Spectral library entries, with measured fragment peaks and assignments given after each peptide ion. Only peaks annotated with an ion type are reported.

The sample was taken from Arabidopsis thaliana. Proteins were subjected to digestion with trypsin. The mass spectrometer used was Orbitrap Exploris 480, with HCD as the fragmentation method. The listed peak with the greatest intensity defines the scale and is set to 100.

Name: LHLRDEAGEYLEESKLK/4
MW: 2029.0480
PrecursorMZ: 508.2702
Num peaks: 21
129.101 29 y(1)-H2O
130.084 8 y(1)-NH3
136.074 100 immonium Y
147.111 7 y(1)
216.131 10 int SK
223.153 6 a(2)
251.147 13 b(2)
260.193 8 y(2)
358.200 7 y(6)-H2O^2
446.727 13 b(8)^2
458.251 5 int ESKL
475.318 12 y(4)
511.248 30 b(9)^2
586.345 4 y(5)-H2O
592.781 7 b(10)^2
593.284 11 b(10)^2+i
604.359 17 y(5)
715.391 10 y(6)-H2O
733.394 23 y(6)
892.460 7 b(8)
1021.491 39 b(9)
How sure: 99%

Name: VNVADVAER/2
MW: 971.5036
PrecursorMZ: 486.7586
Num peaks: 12
158.091 10 y(1)-NH3
175.117 30 y(1)
186.121 25 a(2)
197.090 12 b(2)-NH3
214.116 100 b(2)
313.184 9 b(3)
358.170 10 y(3)-NH3
474.261 49 y(4)
589.287 64 y(5)
660.323 85 y(6)
759.385 59 y(7)
873.430 24 y(8)
How sure: 99%